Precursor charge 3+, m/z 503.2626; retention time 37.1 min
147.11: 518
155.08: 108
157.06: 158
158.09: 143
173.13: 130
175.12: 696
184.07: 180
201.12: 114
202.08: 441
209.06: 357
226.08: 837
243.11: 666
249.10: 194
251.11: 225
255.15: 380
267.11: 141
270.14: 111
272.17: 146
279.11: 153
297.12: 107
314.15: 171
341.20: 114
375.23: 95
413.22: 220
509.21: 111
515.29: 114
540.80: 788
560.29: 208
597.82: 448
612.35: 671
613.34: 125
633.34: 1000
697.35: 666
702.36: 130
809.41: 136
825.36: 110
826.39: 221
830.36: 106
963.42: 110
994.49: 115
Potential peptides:
* NQANPSRQPGSVPR	99%
Modifications: none
Molecular formula: C61H102N24O21
Calculated mass: 1506.7651 Da
Error: +0.6 ppm
Intensity explained: 56%
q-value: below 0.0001
Protein: Disintegrin and metalloproteinase domain-containing protein 9 (ADAM9, Q13443)
Protein's organism: Homo sapiens
Order not fixed by the main ion series: N1-Q2, P5-Q8, G10-V12
Fragment matches:
147.11: 518 (none)
155.08: 108 (internal PG)
157.06: 158 (none)
158.09: 143 (y1-NH3)
173.13: 130 (none)
175.12: 696 (y1)
184.07: 180 (none)
201.12: 114 (none)
202.08: 441 (none)
209.06: 357 (none)
226.08: 837 (b2-NH3)
243.11: 666 (b2)
249.10: 194 (none)
251.11: 225 (none)
255.15: 380 (y2-NH3)
267.11: 141 (none)
270.14: 111 (none)
272.17: 146 (y2)
279.11: 153 (none)
297.12: 107 (b3-NH3)
314.15: 171 (b3)
341.20: 114 (internal PSR)
375.23: 95 (none)
413.22: 220 (none)
509.21: 111 (none)
515.29: 114 (y5)
540.80: 788 (y10 2+)
560.29: 208 (none)
597.82: 448 (y11 2+)
612.35: 671 (y6)
613.34: 125 (none)
633.34: 1000 (y12 2+)
697.35: 666 (none)
702.36: 130 (none)
809.41: 136 (none)
825.36: 110 (none)
826.39: 221 (none)
830.36: 106 (none)
963.42: 110 (none)
994.49: 115 (none)

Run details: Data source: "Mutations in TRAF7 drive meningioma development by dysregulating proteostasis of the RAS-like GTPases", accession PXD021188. Sample from Homo sapiens. Experimental condition: material: primary meningeal cells; extract: tryptic digest, total proteome. Protein digestion was performed with trypsin. Instrument used: Q Exactive HF.